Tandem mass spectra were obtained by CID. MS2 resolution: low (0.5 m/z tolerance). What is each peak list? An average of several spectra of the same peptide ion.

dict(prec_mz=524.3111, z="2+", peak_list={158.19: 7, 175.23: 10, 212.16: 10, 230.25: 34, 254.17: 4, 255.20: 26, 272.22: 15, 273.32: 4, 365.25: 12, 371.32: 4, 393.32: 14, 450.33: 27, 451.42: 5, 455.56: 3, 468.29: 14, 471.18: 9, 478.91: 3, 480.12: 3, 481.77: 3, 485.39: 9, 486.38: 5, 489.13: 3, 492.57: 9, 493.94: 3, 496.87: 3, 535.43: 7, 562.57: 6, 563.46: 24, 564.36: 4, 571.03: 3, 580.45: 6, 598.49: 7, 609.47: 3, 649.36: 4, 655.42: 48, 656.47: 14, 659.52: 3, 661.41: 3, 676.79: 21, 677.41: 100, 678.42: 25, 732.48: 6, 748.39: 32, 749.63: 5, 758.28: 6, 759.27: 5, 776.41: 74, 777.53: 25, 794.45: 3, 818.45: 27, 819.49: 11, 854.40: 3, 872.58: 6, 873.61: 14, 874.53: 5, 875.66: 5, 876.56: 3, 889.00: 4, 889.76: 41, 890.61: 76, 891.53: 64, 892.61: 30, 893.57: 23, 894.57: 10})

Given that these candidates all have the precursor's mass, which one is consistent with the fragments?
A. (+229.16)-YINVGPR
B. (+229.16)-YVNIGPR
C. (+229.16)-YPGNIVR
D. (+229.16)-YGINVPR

The answer is D.

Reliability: 99%
What each peak is:
677.41: b4
776.41: b5
655.42: y6
450.33: b2
255.20: y2-NH3
678.42: b4 isotope
777.53: b5 isotope
563.46: b3
272.22: y2
393.32: b1
656.47: y6 isotope
873.61: b6
468.29: y4-NH3
365.25: a1
175.23: y1
485.39: y4
535.43: a3
598.49: y5
158.19: y1-NH3
580.45: y5-H2O
451.42: b2 isotope
874.53: b6 isotope
564.36: b3 isotope
254.17: y2-H2O
371.32: y3
659.52: b4-H2O